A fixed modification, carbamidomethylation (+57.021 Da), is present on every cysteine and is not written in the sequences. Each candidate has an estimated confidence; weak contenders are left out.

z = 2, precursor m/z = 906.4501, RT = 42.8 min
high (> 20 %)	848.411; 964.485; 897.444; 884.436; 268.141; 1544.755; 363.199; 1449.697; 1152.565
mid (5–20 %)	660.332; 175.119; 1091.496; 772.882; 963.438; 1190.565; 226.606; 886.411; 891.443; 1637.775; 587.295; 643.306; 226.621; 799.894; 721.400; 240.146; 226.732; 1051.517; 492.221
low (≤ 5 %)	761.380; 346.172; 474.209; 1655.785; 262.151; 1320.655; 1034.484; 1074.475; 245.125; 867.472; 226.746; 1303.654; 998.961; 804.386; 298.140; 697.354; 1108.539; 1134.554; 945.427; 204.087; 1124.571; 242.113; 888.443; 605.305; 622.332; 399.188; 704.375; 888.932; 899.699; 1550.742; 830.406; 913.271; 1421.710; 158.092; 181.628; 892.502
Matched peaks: 175.119 y1 +R, 262.151 y2 +S, 363.199 y3 +T, 660.332 y6 +PAE, 761.380 y7 +T, 848.411 y8 +S, 963.438 y9 +D, 1091.496 y10 +Q, 1190.565 y11 +V, 1303.654 y12 +L, 1544.755 y15 +PGS, 772.882 y15^2, 268.141 b2 +(-17.03)-QR, 622.332 b6, 721.400 b7 +V, 964.485 b9 +QD, 1051.517 b10 +S, 1152.565 b11 +T, 1320.655 b13 +PA, 1449.697 b14 +E, 1550.742 b15 +T, 1637.775 b16 +S, 158.092 y1-NH3, 245.125 y2-NH3, 346.172 y3-NH3, 643.306 y6-NH3, 830.406 y8-H2O, 945.427 y9-H2O, 1074.475 y10-NH3, 492.221 b5-NH3, 605.305 b6-NH3, 704.375 b7-NH3, 1034.484 b10-NH3, 1134.554 b11-H2O, 240.146 a2, 1124.571 a11, 1421.710 a14, 897.444 parent-H2O^2, 242.113 internal PGS, 298.140 internal PAE, 399.188 internal TPAE
Best candidate: (-17.03)-QRPGSLVQDSTPAETSR
Conf.: high, 99%
Modifications: cyclisation to pyroglutamate on the N-terminus
Theoretical neutral mass: 1810.8810 Da
Intensity explained: 80%
Bonds covered: 12 of 16
Species: Cricetulus griseus
Neutral mass: 1810.886 Da
Residues the ladder does not order: Q1-R2, P3-S5, P12-A13

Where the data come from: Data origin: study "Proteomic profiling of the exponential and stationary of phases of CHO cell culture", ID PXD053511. Organism(s): Cricetulus griseus. A non-antibody-producing CHO-K1GS cell line was grown in shake flasks to compare the proteome of exponential and stationary growth phases. Cells were harvested at 96 h (exponential, n = 4 flasks) and at 168 h (stationary, n = 4 flasks) after seeding. Proteins were proteolysed with trypsin. Instrument used: Orbitrap Eclipse. Fragmentation used: HCD.